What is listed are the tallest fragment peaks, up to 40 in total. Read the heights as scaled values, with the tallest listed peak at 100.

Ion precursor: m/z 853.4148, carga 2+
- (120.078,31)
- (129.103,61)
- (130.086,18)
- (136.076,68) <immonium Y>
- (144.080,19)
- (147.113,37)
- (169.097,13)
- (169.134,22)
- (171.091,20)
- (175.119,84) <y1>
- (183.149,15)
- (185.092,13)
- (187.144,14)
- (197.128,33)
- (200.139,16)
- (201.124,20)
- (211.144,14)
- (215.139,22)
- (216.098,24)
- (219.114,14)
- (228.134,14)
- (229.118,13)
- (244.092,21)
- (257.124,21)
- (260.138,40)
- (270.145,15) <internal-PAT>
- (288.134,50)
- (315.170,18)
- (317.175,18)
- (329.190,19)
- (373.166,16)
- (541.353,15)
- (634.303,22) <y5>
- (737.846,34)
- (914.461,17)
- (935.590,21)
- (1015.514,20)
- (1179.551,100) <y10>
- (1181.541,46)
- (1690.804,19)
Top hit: LGSPATPYAVDEAVC[Carbamidomethyl]R - 60%

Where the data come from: Organism: Schistosoma mansoni. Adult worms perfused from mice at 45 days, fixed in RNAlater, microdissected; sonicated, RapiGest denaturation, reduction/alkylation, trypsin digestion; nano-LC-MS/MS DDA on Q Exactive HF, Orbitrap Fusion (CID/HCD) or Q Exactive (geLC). Sample details: material: male posterior third (back end); time: adult, 45 days after mouse infection; sex: male. The digesting enzyme was trypsin.